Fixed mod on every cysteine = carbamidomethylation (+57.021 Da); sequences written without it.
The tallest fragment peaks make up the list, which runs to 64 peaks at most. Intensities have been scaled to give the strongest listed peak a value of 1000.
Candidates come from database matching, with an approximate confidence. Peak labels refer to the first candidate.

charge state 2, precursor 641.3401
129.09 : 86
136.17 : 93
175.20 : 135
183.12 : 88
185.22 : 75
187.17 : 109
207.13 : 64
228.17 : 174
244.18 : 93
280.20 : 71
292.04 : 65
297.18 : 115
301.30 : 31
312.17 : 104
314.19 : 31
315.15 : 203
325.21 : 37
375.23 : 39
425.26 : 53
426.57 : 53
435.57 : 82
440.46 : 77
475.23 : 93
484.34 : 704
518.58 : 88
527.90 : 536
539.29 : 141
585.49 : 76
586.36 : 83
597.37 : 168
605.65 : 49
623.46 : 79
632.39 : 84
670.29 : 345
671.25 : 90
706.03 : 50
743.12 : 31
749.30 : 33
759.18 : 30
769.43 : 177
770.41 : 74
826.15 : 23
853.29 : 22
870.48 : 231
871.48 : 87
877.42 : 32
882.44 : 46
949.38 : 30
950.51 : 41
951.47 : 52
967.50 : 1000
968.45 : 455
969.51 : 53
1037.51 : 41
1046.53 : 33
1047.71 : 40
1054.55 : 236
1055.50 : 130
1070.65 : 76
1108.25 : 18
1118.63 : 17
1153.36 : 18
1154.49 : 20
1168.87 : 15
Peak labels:
967.50  y8
484.34  y8++
527.90  y9++
968.45  y8 iso1
670.29  y5
1054.55  y9
870.48  y7
315.15  b4
769.43  y6
228.17  b3
539.29  y4
175.20  y1
1055.50  y9 iso1
297.18  b4-H2O
312.17  y2
475.23  y8-H2O++
671.25  y5 iso1
871.48  y7 iso1
129.09  b2
632.39  precursor-H2O++
770.41  y6 iso1
425.26  y3
950.51  y8-NH3
1037.51  y9-NH3
Best hit: AGVSPTVMNLHR
Confidence: 99%
Could also be: nothing close
Mods: none
Molecular formula: C54H92N18O16S
Error: -0.2 ppm
Share of listed intensity explained: 71%
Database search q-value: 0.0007
Observed mass: 1280.666 Da

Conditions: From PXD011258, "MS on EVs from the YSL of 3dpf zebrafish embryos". Biological source: Danio rerio. Peptides were produced with trypsin as the protease. Mass spectrometer LTQ Orbitrap, fragmentation HCD. MS2 resolution: low (0.5 m/z tolerance).